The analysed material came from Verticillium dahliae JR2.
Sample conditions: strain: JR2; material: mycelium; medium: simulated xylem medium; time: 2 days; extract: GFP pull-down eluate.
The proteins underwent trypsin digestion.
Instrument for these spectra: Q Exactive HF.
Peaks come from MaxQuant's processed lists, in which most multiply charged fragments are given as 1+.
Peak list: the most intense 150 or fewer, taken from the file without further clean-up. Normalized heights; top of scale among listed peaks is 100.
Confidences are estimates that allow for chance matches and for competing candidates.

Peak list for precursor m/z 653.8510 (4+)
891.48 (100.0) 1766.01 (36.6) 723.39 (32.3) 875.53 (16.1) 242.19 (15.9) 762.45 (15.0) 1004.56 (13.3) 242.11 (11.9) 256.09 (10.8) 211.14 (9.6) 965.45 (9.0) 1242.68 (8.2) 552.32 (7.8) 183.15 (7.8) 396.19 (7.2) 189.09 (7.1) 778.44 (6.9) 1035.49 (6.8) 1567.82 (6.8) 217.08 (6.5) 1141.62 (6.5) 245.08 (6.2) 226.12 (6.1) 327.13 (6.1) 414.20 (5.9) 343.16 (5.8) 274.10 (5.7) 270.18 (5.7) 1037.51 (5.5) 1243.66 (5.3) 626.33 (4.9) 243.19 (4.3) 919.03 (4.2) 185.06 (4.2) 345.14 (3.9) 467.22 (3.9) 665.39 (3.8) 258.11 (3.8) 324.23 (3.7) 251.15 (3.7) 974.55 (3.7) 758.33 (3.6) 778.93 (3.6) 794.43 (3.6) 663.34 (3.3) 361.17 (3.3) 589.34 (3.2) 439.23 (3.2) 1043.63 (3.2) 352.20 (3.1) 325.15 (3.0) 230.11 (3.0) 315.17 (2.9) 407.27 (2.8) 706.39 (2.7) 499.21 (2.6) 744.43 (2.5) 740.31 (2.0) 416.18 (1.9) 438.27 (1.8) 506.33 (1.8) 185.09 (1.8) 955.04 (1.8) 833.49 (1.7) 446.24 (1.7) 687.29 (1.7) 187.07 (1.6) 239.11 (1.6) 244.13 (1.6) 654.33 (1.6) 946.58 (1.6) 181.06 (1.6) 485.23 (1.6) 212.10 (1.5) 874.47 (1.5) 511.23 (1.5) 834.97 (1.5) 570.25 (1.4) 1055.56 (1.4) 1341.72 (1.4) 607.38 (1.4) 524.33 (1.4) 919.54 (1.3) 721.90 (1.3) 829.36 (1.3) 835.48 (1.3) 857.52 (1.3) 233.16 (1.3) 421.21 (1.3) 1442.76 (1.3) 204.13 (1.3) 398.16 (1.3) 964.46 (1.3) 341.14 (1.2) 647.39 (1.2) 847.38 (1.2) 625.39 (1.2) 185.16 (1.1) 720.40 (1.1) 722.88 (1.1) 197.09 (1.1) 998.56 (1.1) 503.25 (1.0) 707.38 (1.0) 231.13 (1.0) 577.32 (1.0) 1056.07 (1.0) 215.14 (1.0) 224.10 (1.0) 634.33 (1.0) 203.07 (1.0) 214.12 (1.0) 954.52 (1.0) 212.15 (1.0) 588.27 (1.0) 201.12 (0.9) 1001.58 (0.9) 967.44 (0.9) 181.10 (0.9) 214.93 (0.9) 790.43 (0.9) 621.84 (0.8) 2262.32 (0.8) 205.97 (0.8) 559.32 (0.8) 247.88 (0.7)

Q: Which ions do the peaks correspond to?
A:
626.33: y6
723.39: y7
794.43: y8
891.48: y9
446.24: y9 2+
1004.56: y10
1141.62: y11
1242.68: y12
621.84: y12 2+
1341.72: y13
721.90: y14 2+
778.44: y15 2+
834.97: y16 2+
1766.01: y17
589.34: y17 3+
919.03: y18 2+
1055.56: y21 2+
189.09: b2
361.17: b4
503.25: b6
847.38: b10
242.11: b3-H2O
343.16: b4-H2O
414.20: b5-H2O
485.23: b6-H2O
687.29: b8-H2O
758.33: b9-H2O
829.36: b10-H2O
183.15: internal-PL-CO
185.06: internal-DS-H2O
187.07: internal-AD
201.12: internal-TV
203.07: internal-DS
211.14: internal-PL
212.10: internal-SAA-H2O
215.14: internal-IT
226.12: internal-APG
230.11: internal-SAA
239.11: internal-TH
244.13: internal-ATA
251.15: internal-HL
256.09: internal-ADS-H2O
258.11: internal-AAD
274.10: internal-ADS
315.17: internal-ATAA
324.23: internal-PLI
345.14: internal-AADS
352.20: internal-THL
439.23: internal-TVTH
467.22: internal-PAPGSG
625.39: internal-PLITVT
212.15: internal-PL M+1
1056.07: y21 2+ M+1

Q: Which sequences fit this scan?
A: STATAADSAAPLITVTHLPAPGSGHIR
How sure: 0.99
Close rivals: -

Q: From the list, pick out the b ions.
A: b2, b4, b6 and b10.